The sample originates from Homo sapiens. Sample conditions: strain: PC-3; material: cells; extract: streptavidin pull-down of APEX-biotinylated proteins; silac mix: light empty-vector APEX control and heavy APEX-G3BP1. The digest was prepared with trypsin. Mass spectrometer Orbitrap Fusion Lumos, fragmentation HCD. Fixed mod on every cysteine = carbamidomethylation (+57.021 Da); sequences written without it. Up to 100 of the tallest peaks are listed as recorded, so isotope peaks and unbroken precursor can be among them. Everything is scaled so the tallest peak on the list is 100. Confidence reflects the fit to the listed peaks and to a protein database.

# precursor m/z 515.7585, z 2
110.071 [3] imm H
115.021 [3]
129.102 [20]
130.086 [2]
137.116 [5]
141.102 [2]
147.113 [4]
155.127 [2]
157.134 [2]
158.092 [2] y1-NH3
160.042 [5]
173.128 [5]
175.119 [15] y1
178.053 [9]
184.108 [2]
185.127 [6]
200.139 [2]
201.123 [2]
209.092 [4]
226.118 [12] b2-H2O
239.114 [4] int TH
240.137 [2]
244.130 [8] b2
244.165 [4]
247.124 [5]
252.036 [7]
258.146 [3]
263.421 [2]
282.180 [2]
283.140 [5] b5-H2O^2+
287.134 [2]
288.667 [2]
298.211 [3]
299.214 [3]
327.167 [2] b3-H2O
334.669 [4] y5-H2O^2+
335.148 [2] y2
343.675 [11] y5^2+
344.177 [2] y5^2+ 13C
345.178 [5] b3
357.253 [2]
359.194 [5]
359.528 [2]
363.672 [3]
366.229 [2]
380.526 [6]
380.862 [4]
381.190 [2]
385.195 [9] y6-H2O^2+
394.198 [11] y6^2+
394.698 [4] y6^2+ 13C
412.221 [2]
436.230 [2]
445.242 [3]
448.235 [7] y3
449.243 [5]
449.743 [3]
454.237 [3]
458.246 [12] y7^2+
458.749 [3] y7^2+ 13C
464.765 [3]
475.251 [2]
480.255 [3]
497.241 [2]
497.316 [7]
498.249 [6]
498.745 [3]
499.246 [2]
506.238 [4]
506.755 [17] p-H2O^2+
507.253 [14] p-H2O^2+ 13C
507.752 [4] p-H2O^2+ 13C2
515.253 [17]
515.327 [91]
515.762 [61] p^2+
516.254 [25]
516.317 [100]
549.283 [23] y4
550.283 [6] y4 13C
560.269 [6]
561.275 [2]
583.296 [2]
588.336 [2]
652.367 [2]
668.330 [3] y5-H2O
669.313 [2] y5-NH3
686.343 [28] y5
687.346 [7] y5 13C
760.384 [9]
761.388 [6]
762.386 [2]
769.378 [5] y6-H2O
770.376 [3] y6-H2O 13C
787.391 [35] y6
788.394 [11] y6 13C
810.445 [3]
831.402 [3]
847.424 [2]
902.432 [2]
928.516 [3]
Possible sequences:
1) N(+0.98)KTHTLCR | 99%
Calculated monoisotopic mass: 1029.5026 Da
Precursor error: -0.1 ppm
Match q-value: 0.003
Protein: Large ribosomal subunit protein eL37 (RPL37, P61927)
Location: 13-20
Species: Homo sapiens
Residues whose order the peaks leave open: none